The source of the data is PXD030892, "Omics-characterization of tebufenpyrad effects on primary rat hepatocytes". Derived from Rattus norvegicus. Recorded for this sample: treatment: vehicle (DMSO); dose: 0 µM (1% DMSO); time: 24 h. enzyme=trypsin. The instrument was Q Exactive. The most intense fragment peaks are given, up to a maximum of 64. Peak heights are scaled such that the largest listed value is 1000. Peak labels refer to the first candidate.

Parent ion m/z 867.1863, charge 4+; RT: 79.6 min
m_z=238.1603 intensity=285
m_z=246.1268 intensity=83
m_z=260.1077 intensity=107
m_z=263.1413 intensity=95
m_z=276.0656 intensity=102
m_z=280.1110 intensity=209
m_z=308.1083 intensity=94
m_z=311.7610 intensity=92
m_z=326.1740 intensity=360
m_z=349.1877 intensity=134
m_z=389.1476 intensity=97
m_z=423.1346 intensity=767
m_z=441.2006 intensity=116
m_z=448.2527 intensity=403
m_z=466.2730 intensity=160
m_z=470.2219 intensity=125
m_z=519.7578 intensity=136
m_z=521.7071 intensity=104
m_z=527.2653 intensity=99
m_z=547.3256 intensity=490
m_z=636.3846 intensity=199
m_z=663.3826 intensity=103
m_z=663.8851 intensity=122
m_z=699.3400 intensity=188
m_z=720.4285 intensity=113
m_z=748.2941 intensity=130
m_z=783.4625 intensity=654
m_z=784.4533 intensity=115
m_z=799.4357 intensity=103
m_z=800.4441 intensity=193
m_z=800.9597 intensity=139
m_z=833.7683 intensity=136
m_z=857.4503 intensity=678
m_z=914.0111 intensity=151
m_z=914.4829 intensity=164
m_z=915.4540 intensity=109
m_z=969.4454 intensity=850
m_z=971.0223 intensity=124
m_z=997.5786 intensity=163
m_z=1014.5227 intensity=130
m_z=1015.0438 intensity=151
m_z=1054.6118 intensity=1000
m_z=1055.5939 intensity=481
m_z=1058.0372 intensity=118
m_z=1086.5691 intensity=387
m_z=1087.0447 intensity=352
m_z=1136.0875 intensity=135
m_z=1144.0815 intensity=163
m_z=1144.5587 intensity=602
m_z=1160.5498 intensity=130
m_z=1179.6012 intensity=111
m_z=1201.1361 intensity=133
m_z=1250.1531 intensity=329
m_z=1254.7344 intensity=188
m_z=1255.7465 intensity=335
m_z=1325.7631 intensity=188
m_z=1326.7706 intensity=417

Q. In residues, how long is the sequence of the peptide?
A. The peptide has 31 residues.

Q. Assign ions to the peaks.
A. internal-VC[+57.0215] at 260.1077, internal-YV at 263.1413, internal-DC[+57.0215] at 276.0656, internal-C[+57.0215]F-CO at 280.1110, internal-C[+57.0215]F at 308.1083, internal-DPL at 326.1740, b3 at 349.1877, internal-IDC[+57.0215] at 389.1476, internal-C[+57.0215]FD at 423.1346, internal-DPLD at 441.2006, b4 at 448.2527, y3 at 466.2730, b5 at 547.3256, y5 at 636.3846, y12^2 at 663.3826, y12^2+i at 663.8851, y6 at 783.4625, y15^2 at 857.4503, y16^2 at 914.0111, b8 at 969.4454, y17^2 at 971.0223, y8 at 997.5786, y18^2 at 1014.5227, y9 at 1054.6118, y19^2 at 1058.0372, y20^2 at 1086.5691, y21^2 at 1144.0815, b10 at 1179.6012, y11 at 1254.7344, y12 at 1325.7631

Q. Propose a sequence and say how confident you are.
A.
* GKYVVC[+57.0215]FDPLDGSSNIDC[+57.0215]LASIGTIFGIYRK	99%